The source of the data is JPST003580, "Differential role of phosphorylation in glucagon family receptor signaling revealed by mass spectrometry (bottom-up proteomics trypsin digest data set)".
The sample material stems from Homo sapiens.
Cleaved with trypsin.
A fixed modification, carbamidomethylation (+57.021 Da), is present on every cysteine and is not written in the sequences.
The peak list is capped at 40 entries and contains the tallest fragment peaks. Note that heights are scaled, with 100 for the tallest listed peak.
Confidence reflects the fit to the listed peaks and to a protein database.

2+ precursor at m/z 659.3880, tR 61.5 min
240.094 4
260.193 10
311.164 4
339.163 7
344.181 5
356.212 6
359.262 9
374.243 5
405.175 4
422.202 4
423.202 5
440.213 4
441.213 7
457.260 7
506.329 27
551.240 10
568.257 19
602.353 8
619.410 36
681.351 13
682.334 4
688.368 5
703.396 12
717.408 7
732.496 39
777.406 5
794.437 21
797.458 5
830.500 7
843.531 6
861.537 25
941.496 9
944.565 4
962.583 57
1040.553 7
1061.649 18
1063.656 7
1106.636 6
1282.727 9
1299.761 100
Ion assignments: y2 +LK (260.193), y3 +V (359.262), y4 +F (506.329), y5 +I (619.410), y6 +I (732.496), y7 +E (861.537), y8 +T (962.583), y9 +V (1061.649), y7-H2O (843.531), y8-H2O (944.565), b2-NH3 (240.094), b3-NH3 (339.163), b4-NH3 (440.213), b6-H2O (681.351), b6-NH3 (682.334), b7-H2O (794.437), b8-H2O (941.496), int. EII (356.212), int. IIF (374.243), int. TEII (457.260)
Assignment: QQVTEIIFVLK
Certainty: 0.99
Chemical formula: C62H104N14O17 | Calculated mass: 1316.7704 Da | Precursor error: -6.8 ppm | Backbone bonds with an ion: 8 of 10